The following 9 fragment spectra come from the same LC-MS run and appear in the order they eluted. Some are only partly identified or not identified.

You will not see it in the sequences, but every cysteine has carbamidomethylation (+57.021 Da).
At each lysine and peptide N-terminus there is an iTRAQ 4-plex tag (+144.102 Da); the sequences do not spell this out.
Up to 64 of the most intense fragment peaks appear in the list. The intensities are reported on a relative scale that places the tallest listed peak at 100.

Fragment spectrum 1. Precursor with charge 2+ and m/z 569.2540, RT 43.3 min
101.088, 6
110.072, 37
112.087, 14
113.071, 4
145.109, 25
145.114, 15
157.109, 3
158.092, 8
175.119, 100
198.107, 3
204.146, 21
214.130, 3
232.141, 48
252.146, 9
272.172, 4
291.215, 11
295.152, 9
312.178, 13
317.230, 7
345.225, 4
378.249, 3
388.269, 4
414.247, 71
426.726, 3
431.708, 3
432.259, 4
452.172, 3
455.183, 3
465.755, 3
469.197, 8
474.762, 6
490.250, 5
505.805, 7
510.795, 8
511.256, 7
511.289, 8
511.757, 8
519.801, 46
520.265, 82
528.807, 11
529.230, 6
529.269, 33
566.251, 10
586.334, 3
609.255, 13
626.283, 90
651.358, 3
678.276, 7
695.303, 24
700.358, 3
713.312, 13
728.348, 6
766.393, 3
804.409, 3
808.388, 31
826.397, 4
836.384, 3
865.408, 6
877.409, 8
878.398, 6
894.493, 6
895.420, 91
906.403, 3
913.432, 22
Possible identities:
1. SIS(ph)PGCHR 99%
Modified residues: phosphorylation on S3; Formula: C40[13C]3H73N15[15N]O16PS; Intensity explained: 60%
Labelled peaks: {"y1 +R": 175.119, "y2 +H": 312.178, "y4 +GC": 529.230, "y5 +P": 626.283, "b1 +S": 232.141, "b2 +I": 345.225, "y1-18": 157.109, "y1-17": 158.092, "y2-17": 295.152, "y3-17": 455.183, "y5-17": 609.255, "y6-98": 695.303, "y7-98": 808.388, "b3-98": 414.247, "b6-98": 728.348, "b7-98": 865.408, "a1": 204.146, "a2": 317.230, "prec-98^2": 520.265, "PGCH internal": 452.172, "Imm-H": 110.072, "Imm-R-17": 112.087, "cleaved tag": 145.109}

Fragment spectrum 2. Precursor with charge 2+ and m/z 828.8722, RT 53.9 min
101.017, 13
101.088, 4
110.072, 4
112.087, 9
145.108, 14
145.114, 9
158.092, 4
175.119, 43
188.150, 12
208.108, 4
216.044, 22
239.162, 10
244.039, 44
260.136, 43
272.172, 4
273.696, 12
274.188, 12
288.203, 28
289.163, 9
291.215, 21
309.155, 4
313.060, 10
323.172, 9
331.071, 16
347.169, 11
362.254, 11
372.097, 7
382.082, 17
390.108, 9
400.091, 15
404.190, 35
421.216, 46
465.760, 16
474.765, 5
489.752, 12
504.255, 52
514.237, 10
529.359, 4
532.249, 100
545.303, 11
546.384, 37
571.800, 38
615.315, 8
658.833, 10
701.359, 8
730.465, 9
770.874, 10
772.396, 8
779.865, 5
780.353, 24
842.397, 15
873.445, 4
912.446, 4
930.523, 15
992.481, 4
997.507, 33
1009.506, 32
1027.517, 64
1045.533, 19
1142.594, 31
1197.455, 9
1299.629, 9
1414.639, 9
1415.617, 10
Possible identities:
1. DSGQPGTAS(ph)SQELR 55%
2. DSGQPGTASS(ph)QELR 40%
Too few site-determining ions to place the modification firmly.
Labelled peaks (first sequence): {"y1 +R": 175.119, "y2 +L": 288.203, "y4 +QE": 545.303, "b1 +D": 260.136, "b2 +S": 347.169, "b3 +G": 404.190, "b4 +Q": 532.249, "y1-17": 158.092, "y5-17": 615.315, "y6-98": 701.359, "y7-98": 772.396, "y8-98": 873.445, "y10-98": 1027.517, "y13-98": 1299.629, "b4-18": 514.237, "a4": 504.255, "Imm-R-17": 112.087, "cleaved tag": 145.108}

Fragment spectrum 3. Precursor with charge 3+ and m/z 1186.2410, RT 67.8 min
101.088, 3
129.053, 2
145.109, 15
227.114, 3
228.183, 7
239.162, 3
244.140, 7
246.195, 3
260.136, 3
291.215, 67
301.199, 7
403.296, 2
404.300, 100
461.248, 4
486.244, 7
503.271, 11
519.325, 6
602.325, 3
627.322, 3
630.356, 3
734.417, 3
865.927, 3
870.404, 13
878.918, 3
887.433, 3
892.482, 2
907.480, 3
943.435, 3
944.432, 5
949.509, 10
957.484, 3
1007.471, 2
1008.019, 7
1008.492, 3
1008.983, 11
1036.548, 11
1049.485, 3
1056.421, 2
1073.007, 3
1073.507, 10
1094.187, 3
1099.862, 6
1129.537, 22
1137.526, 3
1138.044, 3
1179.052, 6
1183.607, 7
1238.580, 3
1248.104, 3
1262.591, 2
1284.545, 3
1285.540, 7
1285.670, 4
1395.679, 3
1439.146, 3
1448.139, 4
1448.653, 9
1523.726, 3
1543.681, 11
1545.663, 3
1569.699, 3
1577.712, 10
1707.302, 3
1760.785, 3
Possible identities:
1. DSRPSQAAGDNQGDEAKEQTFSGGTSQDIK 99%
Modified residues: only the fixed ones; Formula: C137[13C]9H234N43[15N]3O57; Intensity explained: 64%
Labelled peaks: {"y1 +K": 291.215, "y2 +I": 404.300, "y3 +D": 519.325, "y5 +SQ": 734.417, "y7 +GT": 892.482, "y8 +G": 949.509, "y9 +S": 1036.548, "y10 +F": 1183.607, "y14^2": 907.480, "y29^3": 1099.862, "b1 +D": 260.136, "b3 +SR": 503.271, "b8": 957.484, "b10 +GD": 1129.537, "b14": 1543.681, "b17^2 +EAK": 1008.492, "b18^2 +E": 1073.007, "y4-17": 630.356, "y12-17": 1395.679, "b3-17": 486.244, "b20-17^2": 1179.052, "SR internal": 244.140, "EAKE internal": 602.325, "cleaved tag": 145.109}

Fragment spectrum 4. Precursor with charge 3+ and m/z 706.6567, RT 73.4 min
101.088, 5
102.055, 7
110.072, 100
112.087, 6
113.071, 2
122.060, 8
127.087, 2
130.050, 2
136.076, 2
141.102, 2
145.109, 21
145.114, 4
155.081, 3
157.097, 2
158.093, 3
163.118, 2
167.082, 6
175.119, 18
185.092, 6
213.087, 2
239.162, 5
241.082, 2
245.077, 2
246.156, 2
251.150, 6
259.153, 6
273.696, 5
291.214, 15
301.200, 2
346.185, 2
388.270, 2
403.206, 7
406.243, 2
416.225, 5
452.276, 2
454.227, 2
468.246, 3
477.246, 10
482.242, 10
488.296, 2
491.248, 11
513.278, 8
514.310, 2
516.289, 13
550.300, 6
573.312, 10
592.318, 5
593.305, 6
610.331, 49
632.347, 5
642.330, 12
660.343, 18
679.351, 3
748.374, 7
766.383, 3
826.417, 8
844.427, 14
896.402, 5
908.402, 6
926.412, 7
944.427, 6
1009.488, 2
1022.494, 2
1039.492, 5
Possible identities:
1. NSGLGSPSHLCSS(ph)PPGPSR 95%
2. NSGLGSPSHLCS(ph)SPPGPSR 5%
Too few site-determining ions to place the modification firmly.
Modified residues: phosphorylation on S13; Formula: C81[13C]3H137N27[15N]O32PS; Intensity explained: 75%
Labelled peaks (first sequence): {"y1 +R": 175.119, "y4 +GPS": 416.225, "y5 +P": 513.278, "y6 +P": 610.331, "b1 +N": 259.153, "b2 +S": 346.185, "b3 +G": 403.206, "b4 +L": 516.289, "b5 +G": 573.312, "b6 +S": 660.343, "b8 +PS": 844.427, "b9^2 +H": 491.248, "y1-17": 158.093, "y6-18": 592.318, "y6-17": 593.305, "y7-98": 679.351, "y8-98": 766.383, "y9-98": 926.412, "y10-98": 1039.492, "b6-18": 642.330, "b8-18": 826.417, "b9-18^2": 482.242, "a4": 488.296, "a6": 632.347, "PG-28 internal": 127.087, "PG internal": 155.081, "SP-28 internal": 157.097, "SP-18 internal": 167.082, "SP internal": 185.092, "HL internal": 251.150, "Imm-H": 110.072, "Imm-R-17": 112.087, "cleaved tag": 145.109}

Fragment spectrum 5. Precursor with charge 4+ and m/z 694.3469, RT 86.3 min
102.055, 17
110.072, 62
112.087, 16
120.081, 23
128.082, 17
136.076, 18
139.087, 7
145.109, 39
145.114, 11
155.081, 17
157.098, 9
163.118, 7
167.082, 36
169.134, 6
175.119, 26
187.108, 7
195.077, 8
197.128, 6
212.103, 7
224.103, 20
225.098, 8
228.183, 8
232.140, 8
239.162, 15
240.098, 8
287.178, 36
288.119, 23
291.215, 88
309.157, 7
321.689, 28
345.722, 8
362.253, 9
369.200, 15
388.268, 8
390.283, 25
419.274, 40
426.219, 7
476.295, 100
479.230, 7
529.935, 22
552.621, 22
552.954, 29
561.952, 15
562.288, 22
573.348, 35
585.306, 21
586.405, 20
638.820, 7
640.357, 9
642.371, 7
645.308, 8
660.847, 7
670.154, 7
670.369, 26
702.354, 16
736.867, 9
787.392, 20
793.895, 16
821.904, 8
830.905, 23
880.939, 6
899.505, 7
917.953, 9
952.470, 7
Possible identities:
1. SHFESSTVRVES(ph)TSVGSISPGGAK 55%
2. SHFES(ph)STVRVESTSVGSISPGGAK 15%
3. SHFESSTVRVESTSVGSIS(ph)PGGAK 10%
4. SHFESS(ph)TVRVESTSVGSISPGGAK 5%
Too few site-determining ions to place the modification firmly.
Labelled peaks (first sequence): {"y1 +K": 291.215, "y2 +A": 362.253, "y3 +G": 419.274, "y4 +G": 476.295, "y5 +P": 573.348, "y5^2": 287.178, "b1 +S": 232.140, "b2 +H": 369.200, "b4 +FE": 645.308, "b11^2": 702.354, "y6-18": 642.371, "y6-18^2": 321.689, "y9-18": 899.505, "b12-98^2": 736.867, "b13-98^2": 787.392, "b14-98^2": 830.905, "b17-98^2": 952.470, "PG internal": 155.081, "VG internal": 157.098, "SV internal": 187.108, "PGG internal": 212.103, "Imm-E": 102.055, "Imm-H": 110.072, "Imm-R-17": 112.087, "Imm-F": 120.081, "cleaved tag": 145.109}

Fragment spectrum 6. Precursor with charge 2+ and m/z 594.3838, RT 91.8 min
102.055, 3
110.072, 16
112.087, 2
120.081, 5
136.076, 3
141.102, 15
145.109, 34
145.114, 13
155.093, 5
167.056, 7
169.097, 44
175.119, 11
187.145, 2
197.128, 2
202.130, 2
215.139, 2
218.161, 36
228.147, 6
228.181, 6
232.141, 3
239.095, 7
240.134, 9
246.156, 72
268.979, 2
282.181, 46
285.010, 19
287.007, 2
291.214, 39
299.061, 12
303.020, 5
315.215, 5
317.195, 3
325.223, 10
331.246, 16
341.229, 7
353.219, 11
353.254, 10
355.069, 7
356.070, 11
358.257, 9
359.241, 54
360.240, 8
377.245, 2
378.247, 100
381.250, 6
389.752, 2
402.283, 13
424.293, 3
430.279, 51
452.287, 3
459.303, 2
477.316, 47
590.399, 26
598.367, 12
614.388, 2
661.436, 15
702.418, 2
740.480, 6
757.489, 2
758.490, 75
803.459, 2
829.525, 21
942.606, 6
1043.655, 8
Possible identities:
1. TIAPALVSK 99%
Modified residues: only the fixed ones; Formula: C49[13C]6H98N12[15N]2O14; Intensity explained: 78%
Labelled peaks: {"y1 +K": 291.214, "y2 +S": 378.247, "y3 +V": 477.316, "y4 +L": 590.399, "y5 +A": 661.436, "y6 +P": 758.490, "y7 +A": 829.525, "y8 +I": 942.606, "b1 +T": 246.156, "b2 +I": 359.241, "b3 +A": 430.279, "b5 +PA": 598.367, "y2-18": 360.240, "y3-18": 459.303, "y6-18": 740.480, "b2-18": 341.229, "a1": 218.161, "a2": 331.246, "a3": 402.283, "AP-28 internal": 141.102, "AP internal": 169.097, "APA internal": 240.134, "IAP internal": 282.181, "IAPA internal": 353.219, "PALV internal": 381.250, "cleaved tag": 145.109}

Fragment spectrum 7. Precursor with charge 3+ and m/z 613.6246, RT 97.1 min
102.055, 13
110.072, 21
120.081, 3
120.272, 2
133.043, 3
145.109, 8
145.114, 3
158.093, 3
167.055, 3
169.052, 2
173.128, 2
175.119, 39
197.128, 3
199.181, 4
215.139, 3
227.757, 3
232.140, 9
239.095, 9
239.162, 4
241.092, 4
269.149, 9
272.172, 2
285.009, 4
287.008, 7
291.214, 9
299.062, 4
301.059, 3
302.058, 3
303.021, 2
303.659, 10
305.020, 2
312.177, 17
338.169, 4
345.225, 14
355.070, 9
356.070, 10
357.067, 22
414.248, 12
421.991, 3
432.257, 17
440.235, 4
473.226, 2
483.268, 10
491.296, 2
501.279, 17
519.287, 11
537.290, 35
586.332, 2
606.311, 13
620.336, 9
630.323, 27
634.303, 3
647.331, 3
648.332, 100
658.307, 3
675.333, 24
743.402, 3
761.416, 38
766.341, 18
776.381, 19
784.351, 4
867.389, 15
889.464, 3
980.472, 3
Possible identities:
1. SLSSELLTCS(ph)PQHR 99%
Modified residues: phosphorylation on S10; Formula: C70[13C]3H124N22[15N]O28PS; Intensity explained: 71%
Labelled peaks: {"y1 +R": 175.119, "y2 +H": 312.177, "y3 +Q": 440.235, "y4 +P": 537.290, "y4^2": 269.149, "b1 +S": 232.140, "b2 +L": 345.225, "b3 +S": 432.257, "b4 +S": 519.287, "b5 +E": 648.332, "b6 +L": 761.416, "y1-17": 158.093, "y5-98": 606.311, "y5-98^2": 303.659, "y6-98": 766.341, "y7-98": 867.389, "y8-98": 980.472, "b3-18": 414.248, "b4-18": 501.279, "b5-18": 630.323, "b6-18": 743.402, "a4": 491.296, "a5": 620.336, "LT-18 internal": 197.128, "LT internal": 215.139, "Imm-E": 102.055, "Imm-H": 110.072, "Imm-C(cam)": 133.043, "cleaved tag": 145.109}

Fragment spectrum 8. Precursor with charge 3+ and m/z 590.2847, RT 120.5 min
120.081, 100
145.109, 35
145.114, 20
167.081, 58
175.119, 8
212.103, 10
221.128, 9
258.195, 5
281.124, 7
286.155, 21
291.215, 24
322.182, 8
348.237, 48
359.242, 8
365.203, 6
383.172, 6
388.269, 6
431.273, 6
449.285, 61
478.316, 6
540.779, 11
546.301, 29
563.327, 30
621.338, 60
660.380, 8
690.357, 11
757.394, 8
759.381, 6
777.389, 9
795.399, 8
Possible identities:
1. LTFDSSFS(ph)PNTGK 95%
Modified residues: phosphorylation on S8; Formula: C70[13C]6H118N17[15N]2O27P; Intensity explained: 75%
Labelled peaks: {"y1 +K": 291.215, "y2 +G": 348.237, "y3 +T": 449.285, "y4 +N": 563.327, "y5 +P": 660.380, "b1 +L": 258.195, "b2 +T": 359.242, "b4 +FD": 621.338, "b6 +SS": 795.399, "y3-18": 431.273, "y4-17": 546.301, "y5-17^2": 322.182, "y6-98^2": 365.203, "b5-18": 690.357, "b6-18": 777.389, "a3": 478.316, "PN internal": 212.103, "Imm-F": 120.081, "cleaved tag": 145.109}

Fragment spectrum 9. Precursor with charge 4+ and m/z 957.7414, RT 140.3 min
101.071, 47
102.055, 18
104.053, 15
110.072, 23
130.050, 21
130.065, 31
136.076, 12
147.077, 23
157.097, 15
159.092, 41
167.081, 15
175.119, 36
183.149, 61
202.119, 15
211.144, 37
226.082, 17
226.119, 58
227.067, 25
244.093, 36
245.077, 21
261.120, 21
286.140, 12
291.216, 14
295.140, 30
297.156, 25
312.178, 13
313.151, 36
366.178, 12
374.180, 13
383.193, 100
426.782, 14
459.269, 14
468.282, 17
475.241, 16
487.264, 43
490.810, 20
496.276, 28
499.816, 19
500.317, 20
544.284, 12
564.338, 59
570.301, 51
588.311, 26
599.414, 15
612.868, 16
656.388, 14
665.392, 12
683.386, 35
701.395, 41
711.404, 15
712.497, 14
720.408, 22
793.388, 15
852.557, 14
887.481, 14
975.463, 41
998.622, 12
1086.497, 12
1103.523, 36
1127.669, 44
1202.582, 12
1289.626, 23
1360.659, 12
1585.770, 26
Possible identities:
1. KIS(ph)LGTQEPSQPLPLGDLPQASVQGSELNYHR 90%
2. KISLGT(ph)QEPSQPLPLGDLPQASVQGSELNYHR 5%
Too few site-determining ions to place the modification firmly.
Modified residues: phosphorylation on S3; Formula: C159[13C]6H268N45[15N]2O55P; Intensity explained: 49%
Labelled peaks (first sequence): {"y1 +R": 175.119, "y2 +H": 312.178, "y3 +Y": 475.241, "y8": 975.463, "y9 +Q": 1103.523, "y10 +V": 1202.582, "y11 +S": 1289.626, "y12 +A": 1360.659, "y14 +PQ": 1585.770, "y14^2": 793.388, "y9-17": 1086.497, "b3-98": 599.414, "b4-98": 712.497, "b7-98": 998.622, "b7-98^2": 499.816, "b8-98": 1127.669, "b8-98^2": 564.338, "b9-98^2": 612.868, "b11-98^2": 720.408, "LGD internal": 286.140, "PSQ-18 internal": 295.140, "PQA internal": 297.156, "PSQ internal": 313.151, "PLGD internal": 383.193, "PLGDL internal": 496.276, "Imm-Q": 101.071, "Imm-E": 102.055, "Imm-H": 110.072, "Imm-Y": 136.076, "b7-98^2 iso1": 500.317}

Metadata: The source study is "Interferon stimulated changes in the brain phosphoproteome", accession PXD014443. Taxonomy: Mus musculus. Sample conditions: material: primary astrocytes; extract: singly phosphorylated peptides; fraction: 2. Cleaved with trypsin. Mass spectrometer used: Q Exactive.